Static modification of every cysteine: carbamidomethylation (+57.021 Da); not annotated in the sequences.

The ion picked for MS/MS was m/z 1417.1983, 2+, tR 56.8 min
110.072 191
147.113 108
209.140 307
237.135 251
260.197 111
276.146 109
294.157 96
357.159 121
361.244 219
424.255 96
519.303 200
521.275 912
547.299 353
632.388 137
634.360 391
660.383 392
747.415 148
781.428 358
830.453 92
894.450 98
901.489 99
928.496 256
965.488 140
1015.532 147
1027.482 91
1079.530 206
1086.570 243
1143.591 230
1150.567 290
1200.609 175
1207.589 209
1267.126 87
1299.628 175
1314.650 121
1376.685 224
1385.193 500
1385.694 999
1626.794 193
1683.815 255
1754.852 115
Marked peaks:
110.072,imm(H)
147.113,y1
209.140,a2
237.135,b2
260.197,y2
276.146,b3-H2O
294.157,b3
361.244,y3
519.303,a6
521.275,y4
547.299,b6
632.388,a7
634.360,y5
660.383,b7
747.415,b8
781.428,y6
830.453,b9-CH4SO
894.450,b9
901.489,b10-CH4SO
928.496,y7
965.488,b10
1015.532,b11-CH4SO
1079.530,b11
1086.570,b12-CH4SO
1143.591,y9
1150.567,b12
1200.609,y10
1207.589,b13
1314.650,y11
1385.193,precursor-CH4SO++
1385.694,precursor-CH4SO++ 13C
1626.794,y14
1683.815,y15
1754.852,y16
Candidates: {"HVGPGVLSM(ox)ANAGPNTNGSQFFICTIK": "secure"}
Molecular formula: C123H193N35O38S2
Monoisotopic mass: 2832.3687 Da
Cleavages seen: 20 of 26
Organism: Homo sapiens
Order not fixed by the main ion series: H1-V2, P4-V6, P14-T16, S19-Q20

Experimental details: The material is from Homo sapiens. Experimental condition: strain: HEK293; material: cells; extract: total proteome; method: SILAC labelling; fraction: 12. enzyme=trypsin. Peptide fragmentation: HCD.